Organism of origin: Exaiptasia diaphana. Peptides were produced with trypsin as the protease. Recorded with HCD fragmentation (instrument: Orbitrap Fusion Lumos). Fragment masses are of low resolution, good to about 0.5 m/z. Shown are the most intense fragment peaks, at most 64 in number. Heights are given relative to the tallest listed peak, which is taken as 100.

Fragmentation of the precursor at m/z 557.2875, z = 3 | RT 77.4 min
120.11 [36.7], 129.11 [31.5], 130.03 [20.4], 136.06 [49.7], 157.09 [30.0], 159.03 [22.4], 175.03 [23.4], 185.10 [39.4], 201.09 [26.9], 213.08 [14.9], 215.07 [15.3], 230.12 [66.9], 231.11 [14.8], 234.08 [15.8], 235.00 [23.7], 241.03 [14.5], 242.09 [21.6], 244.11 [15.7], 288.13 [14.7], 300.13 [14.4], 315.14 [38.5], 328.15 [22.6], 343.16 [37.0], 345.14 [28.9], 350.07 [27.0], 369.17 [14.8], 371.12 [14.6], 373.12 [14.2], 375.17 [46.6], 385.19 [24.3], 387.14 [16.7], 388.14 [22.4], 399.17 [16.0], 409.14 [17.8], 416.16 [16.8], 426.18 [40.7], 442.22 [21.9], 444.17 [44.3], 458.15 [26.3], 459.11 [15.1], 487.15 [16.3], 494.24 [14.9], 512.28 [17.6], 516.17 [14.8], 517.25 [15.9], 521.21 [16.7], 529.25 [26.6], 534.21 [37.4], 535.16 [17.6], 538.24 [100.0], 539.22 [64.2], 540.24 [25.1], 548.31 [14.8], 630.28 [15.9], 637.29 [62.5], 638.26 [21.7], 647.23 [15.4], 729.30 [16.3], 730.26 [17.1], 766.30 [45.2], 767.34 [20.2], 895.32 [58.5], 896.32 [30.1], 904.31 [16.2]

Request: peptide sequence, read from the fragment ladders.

The uncharged mass of the precursor at m/z 557.2875 (3+) is 1668.841 Da.

y ladder, starting at 19.018 for water plus a proton, read from the C-terminus:
y1 175.03: +156.01 = R
y2 288.13: +113.10 = L/I
y3 375.17: +87.04 = S
y4 538.24: +163.07 = Y
y5 637.29: +99.05 = V
y6 766.30: +129.01 = E
y7 895.32: +129.02 = E
From the last y ion to the intact peptide (MH+): 774.53 = an unassigned stretch

b-ion series, N-terminus onward, starting at 1.007 (a proton):
b2 185.10: +184.09 = possibly A + L/I, or P + S
b 534.21: +349.11 = possibly W + Y
b 647.23: +113.02 = L/I
b 904.31: +257.08 = possibly A + W, or C(+57.02) + P, or E + K/Q, or R + T

Given the precursor mass, the b ion at 647.23 and the y ion at 895.32 break bonds that are 128.31 apart: K/Q

So far the sequence reads [184.09][349.11]L(K/Q)EEVYSLR, with masses in place of the unread parts. Any L could be I.

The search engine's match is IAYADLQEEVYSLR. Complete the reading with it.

IA accounts for the 184.09 gap (calc. 184.121).
YAD accounts for the 349.11 gap (calc. 349.127).
The peptide's calculated mass is 1668.836 Da.

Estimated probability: 99%
Explained peaks: 136.06 immonium Y; 157.09 a2+ or y1-H2O+; 175.03 y1+; 185.10 b2+; 288.13 y2+; 375.17 y3+; 388.14 b7++; 512.28 y8++; 516.17 b5-H2O+; 517.25 b9++; 521.21 y4-NH3+; 534.21 b5+; 535.16 b5+ M+1; 538.24 y4+; 637.29 y5+; 638.26 y5+ M+1; 647.23 b6+; 766.30 y6+; 767.34 y6+ M+1; 895.32 y7+; 896.32 y7+ M+1; 904.31 b8+